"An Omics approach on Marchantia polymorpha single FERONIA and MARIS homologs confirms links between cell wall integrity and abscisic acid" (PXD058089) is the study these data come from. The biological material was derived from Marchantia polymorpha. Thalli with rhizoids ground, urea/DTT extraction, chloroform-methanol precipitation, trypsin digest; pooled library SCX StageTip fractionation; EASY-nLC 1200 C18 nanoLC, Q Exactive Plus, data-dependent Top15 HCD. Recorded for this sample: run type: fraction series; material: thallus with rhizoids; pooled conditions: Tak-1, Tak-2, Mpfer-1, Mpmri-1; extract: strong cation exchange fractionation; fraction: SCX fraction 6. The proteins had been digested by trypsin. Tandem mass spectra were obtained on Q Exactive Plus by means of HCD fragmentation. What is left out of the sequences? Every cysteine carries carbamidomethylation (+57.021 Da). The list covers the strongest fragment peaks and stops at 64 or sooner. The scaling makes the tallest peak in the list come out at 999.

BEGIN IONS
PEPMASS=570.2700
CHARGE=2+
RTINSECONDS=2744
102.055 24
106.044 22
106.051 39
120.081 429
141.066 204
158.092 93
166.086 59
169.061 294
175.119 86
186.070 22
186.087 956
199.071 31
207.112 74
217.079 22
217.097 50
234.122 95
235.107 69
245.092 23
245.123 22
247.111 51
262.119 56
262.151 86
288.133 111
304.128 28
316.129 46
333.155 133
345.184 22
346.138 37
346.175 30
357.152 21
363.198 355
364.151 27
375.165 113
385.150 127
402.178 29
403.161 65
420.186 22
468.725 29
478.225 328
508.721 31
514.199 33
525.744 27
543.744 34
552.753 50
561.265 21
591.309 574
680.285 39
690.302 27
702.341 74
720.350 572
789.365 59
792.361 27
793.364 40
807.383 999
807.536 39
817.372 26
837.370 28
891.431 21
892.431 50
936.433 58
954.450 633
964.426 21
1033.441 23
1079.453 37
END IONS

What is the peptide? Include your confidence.
ANFSELDTSR
Estimated confidence: 0.99
Alternative assignments: none close

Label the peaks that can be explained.
175.12 = y1, 262.15 = y2, 363.20 = y3, 478.23 = y4, 591.31 = y5, 720.35 = y6, 807.38 = y7, 954.45 = y8, 186.09 = b2, 333.16 = b3, 420.19 = b4, 245.12 = y2-NH3, 345.18 = y3-H2O, 346.18 = y3-NH3, 702.34 = y6-H2O, 789.37 = y7-H2O, 936.43 = y8-H2O, 468.73 = y8-H2O++, 525.74 = y9-H2O++, 169.06 = b2-NH3, 316.13 = b3-NH3, 402.18 = b4-H2O, 403.16 = b4-NH3, 158.09 = a2, 561.27 = prec-H2O++, 199.07 = int(SE-H2O), 207.11 = int(FS-CO), 217.08 = int(SE), 217.10 = int(FS-H2O), 234.12 = int(NF-CO), 235.11 = int(FS), 262.12 = int(NF), 346.14 = int(FSE-H2O), 364.15 = int(FSE), 102.06 = imm(E), 120.08 = imm(F)

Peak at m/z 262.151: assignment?
m/z 262.151 is identified as y2, representing the last 2 residues (SR), charge 1+.